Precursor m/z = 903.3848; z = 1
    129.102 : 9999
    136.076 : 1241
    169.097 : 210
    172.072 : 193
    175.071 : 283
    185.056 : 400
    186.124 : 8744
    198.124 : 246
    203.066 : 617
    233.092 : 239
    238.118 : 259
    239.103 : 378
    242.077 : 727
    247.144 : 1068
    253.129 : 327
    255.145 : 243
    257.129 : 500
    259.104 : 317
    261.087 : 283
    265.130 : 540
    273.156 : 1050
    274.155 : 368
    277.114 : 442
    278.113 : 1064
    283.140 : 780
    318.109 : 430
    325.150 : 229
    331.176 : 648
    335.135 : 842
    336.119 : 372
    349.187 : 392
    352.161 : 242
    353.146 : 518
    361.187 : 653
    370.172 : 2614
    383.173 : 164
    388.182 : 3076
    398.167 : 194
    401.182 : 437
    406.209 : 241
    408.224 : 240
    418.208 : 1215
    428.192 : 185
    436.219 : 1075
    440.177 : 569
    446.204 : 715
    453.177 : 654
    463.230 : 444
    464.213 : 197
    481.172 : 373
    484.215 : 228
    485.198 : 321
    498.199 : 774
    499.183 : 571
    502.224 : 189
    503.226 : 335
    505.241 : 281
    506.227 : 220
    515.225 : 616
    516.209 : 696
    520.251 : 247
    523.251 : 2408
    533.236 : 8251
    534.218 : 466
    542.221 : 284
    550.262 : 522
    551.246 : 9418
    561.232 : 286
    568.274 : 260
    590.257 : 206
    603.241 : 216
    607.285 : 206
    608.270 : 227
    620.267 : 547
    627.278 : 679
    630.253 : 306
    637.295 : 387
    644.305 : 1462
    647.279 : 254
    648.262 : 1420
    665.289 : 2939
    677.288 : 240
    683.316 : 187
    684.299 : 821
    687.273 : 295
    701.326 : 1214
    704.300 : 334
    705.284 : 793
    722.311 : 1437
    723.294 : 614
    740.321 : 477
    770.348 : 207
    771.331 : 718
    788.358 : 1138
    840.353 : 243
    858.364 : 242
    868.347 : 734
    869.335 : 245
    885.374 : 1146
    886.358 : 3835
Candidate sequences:
1) DSGKYNGY	near certain
PTMs: none; Molecular formula: C39H54N10O15; Protein match: Tyrosine aminotransferase (TAT, P17735); Protein positions: 102-109; Measured neutral mass: 902.378 Da; Stretches of unproven order: none
Peaks accounted for:
immonium Y	136.076
int(NG)	172.072
a2+	175.071
int(GK)	186.124
b2+	203.066
y2+	239.103
int(SGK-H2O)	255.145
int(SGK)	273.156
int(YN)	278.113
y3-H2O+	335.135
int(GKY)	349.187
y3+	353.146
b4-H2O+	370.172
b4+	388.182
int(KYN)	406.209
int(SGKY)	436.219
int(GKYN)	463.230
y4-H2O+	498.199
y4-NH3+	499.183
y4+	516.209
a5+	523.251
b5-H2O+	533.236
b5-NH3+	534.218
b5+	551.246
y5-NH3+	627.278
a6+	637.295
y5+	644.305
b6-H2O+	647.279
b6-NH3+	648.262
b6+	665.289
y6-NH3+	684.299
y6+	701.326
b7-H2O+	704.300
b7-NH3+	705.284
b7+	722.311
y7-H2O+	770.348
y7-NH3+	771.331
y7+	788.358
prec-H2O+	885.374
prec-NH3+	886.358

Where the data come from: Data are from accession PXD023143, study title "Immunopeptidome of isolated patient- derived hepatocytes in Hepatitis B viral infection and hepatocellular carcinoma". Organism of origin: Homo sapiens. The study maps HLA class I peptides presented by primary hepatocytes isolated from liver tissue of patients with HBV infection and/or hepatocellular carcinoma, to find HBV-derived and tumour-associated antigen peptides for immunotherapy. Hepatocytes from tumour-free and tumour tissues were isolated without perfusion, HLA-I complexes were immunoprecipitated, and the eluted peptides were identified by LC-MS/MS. Experimental condition: extract: HLA-I bound peptides (immunoprecipitation). No protease digestion was performed before the peptides were measured. The peptide ions were fragmented by HCD; the mass spectrometer was Orbitrap Fusion Lumos.